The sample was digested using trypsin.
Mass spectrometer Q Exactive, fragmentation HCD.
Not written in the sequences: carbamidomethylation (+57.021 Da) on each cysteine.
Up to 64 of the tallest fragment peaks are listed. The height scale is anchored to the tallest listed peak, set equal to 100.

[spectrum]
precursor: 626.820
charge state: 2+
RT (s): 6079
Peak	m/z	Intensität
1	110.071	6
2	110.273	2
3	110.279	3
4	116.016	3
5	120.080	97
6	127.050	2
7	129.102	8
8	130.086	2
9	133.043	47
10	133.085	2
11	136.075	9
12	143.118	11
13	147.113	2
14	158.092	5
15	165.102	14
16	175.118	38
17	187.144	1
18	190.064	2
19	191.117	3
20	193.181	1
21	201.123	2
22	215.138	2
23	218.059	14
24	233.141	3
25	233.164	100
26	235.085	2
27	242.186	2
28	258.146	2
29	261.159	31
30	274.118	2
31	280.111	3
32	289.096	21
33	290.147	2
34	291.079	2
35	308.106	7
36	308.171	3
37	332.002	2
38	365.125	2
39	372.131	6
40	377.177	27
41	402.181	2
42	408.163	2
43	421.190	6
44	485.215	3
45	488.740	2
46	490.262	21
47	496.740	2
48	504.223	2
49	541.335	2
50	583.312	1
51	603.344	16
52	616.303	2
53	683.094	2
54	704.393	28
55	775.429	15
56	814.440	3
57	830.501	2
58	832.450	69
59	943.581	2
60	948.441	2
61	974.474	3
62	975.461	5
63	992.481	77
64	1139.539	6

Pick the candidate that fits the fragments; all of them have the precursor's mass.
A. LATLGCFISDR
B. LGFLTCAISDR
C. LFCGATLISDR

Candidate C: LFCGATLISDR. b and y ions matched to peaks: 6 for A, 5 for B and 13 for C.

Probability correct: 99%
Fragment annotation:
175.118	y1
290.147	y2
377.177	y3
490.262	y4
603.344	y5
704.393	y6
775.429	y7
832.450	y8
992.481	y9
496.740	y9(2+)
1139.539	y10
261.159	b2
421.190	b3
158.092	y1-NH3
814.440	y8-H2O
974.474	y9-H2O
975.461	y9-NH3
233.164	a2
187.144	int TL-CO
190.064	int CG-CO
201.123	int IS
215.138	int TL
218.059	int CG
280.111	int FC-CO
289.096	int CGA
308.106	int FC
365.125	int FCG
120.080	imm(F)
133.043	imm(C(cam))